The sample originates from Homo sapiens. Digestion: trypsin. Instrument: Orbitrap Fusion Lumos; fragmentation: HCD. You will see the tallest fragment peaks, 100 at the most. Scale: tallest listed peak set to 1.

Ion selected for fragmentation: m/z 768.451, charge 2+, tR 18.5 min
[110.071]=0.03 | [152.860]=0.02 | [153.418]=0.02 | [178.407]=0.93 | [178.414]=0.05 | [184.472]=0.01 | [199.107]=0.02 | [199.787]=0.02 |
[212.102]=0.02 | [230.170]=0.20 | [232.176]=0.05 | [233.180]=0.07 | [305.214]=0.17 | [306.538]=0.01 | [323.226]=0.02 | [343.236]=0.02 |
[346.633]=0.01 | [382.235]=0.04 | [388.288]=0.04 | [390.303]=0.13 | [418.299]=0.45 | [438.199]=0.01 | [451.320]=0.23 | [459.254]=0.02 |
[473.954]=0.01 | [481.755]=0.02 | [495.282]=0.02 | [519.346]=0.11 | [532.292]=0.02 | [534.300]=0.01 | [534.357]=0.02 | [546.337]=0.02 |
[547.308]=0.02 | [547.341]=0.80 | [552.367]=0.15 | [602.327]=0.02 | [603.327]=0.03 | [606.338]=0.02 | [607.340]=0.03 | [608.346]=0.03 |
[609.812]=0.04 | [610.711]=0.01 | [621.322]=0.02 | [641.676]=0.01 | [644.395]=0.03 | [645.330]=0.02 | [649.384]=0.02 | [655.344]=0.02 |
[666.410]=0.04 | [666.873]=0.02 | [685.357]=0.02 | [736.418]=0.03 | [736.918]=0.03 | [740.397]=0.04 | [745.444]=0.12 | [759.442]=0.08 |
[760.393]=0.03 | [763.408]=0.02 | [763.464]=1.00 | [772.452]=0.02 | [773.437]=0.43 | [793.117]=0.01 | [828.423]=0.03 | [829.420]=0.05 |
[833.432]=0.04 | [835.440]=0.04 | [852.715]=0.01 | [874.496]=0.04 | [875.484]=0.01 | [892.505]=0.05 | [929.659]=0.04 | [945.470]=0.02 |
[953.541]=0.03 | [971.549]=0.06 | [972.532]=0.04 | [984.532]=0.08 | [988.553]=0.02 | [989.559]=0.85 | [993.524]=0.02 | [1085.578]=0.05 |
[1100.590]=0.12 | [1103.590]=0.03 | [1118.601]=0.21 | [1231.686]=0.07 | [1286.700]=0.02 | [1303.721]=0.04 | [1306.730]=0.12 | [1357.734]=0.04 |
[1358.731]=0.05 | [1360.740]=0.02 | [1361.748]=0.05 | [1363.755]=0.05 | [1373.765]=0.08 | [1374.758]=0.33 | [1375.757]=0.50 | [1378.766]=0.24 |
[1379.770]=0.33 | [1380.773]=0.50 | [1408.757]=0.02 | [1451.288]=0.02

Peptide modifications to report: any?
Yes - a TMTpro tag on the N-terminus and a TMTpro tag on K8.

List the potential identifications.
(tmtpro)-LEPEPNTK(tmtpro)
Probability: 0.99
Other contenders: n/a

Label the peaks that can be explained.
  451.32 y(1)
  552.37 y(2)
  666.41 y(3)
  763.46 y(4)
  382.24 y(4)++
  892.51 y(5)
  989.56 y(6)
  495.28 y(6)++
  1118.60 y(7)
  418.30 b(1)
  547.34 b(2)
  644.40 b(3)
  773.44 b(4)
  984.53 b(6)
  1085.58 b(7)
  534.36 y(2)-H2O
  649.38 y(3)-NH3
  874.50 y(5)-H2O
  875.48 y(5)-NH3
  971.55 y(6)-H2O
  972.53 y(6)-NH3
  1100.59 y(7)-H2O
  390.30 a(1)
  519.35 a(2)
  745.44 a(4)
  759.44 p-H2O++
  212.10 internal PN
  438.20 internal PEPN
  305.21 whole tag

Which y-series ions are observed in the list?
y1, y2, y3, y4, y5, y6 and y7.

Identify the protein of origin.
Syntaxin-18 (STX18, Q9P2W9), residues 169 to 176.

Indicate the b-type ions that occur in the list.
b1, b2, b3, b4, b6 and b7.